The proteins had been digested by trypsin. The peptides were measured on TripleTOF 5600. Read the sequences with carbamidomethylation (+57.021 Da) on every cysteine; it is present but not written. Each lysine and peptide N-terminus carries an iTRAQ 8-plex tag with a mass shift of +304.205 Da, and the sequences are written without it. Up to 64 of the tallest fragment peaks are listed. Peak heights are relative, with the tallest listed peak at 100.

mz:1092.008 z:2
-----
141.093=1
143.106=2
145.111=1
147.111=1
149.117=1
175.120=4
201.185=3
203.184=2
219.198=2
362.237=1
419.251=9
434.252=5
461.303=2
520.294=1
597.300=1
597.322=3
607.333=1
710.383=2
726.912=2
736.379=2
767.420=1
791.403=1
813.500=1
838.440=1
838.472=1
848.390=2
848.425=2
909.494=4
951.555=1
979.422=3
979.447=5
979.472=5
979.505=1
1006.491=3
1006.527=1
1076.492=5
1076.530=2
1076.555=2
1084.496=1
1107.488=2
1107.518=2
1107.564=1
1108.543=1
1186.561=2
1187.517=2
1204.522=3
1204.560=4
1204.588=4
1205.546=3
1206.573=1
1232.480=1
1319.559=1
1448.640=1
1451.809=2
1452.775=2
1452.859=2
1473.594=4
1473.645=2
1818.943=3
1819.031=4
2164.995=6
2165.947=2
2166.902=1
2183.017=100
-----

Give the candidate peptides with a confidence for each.
#1 NTSEQDQPMGGWEMIR: 0.99

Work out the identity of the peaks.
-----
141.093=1 unassigned
143.106=2 unassigned
145.111=1 unassigned
147.111=1 unassigned
149.117=1 unassigned
175.120=4 y1
201.185=3 unassigned
203.184=2 unassigned
219.198=2 unassigned
362.237=1 unassigned
419.251=9 b1
434.252=5 unassigned
461.303=2 unassigned
520.294=1 b2
597.300=1 unassigned
597.322=3 unassigned
607.333=1 b3
710.383=2 unassigned
726.912=2 unassigned
736.379=2 b4
767.420=1 unassigned
791.403=1 unassigned
813.500=1 unassigned
838.440=1 unassigned
838.472=1 unassigned
848.390=2 unassigned
848.425=2 y7
909.494=4 unassigned
951.555=1 unassigned
979.422=3 unassigned
979.447=5 y8
979.472=5 b6
979.505=1 unassigned
1006.491=3 unassigned
1006.527=1 unassigned
1076.492=5 y9
1076.530=2 unassigned
1076.555=2 unassigned
1084.496=1 unassigned
1107.488=2 unassigned
1107.518=2 b7
1107.564=1 unassigned
1108.543=1 unassigned
1186.561=2 b8-H2O
1187.517=2 y10-NH3
1204.522=3 unassigned
1204.560=4 y10
1204.588=4 b8
1205.546=3 unassigned
1206.573=1 unassigned
1232.480=1 unassigned
1319.559=1 unassigned
1448.640=1 unassigned
1451.809=2 unassigned
1452.775=2 unassigned
1452.859=2 unassigned
1473.594=4 unassigned
1473.645=2 unassigned
1818.943=3 unassigned
1819.031=4 unassigned
2164.995=6 unassigned
2165.947=2 unassigned
2166.902=1 unassigned
2183.017=100 precursor
-----

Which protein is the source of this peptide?
Lamin B1 (LMNB1, A0ABI7YMP2), residues 495 to 510.

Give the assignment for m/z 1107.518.
The ion observed at m/z 1107.518 is b7. It represents the first 7 residues (NTSEQDQ), charge 1+.

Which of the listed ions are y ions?
y1, y7, y8, y9 and y10.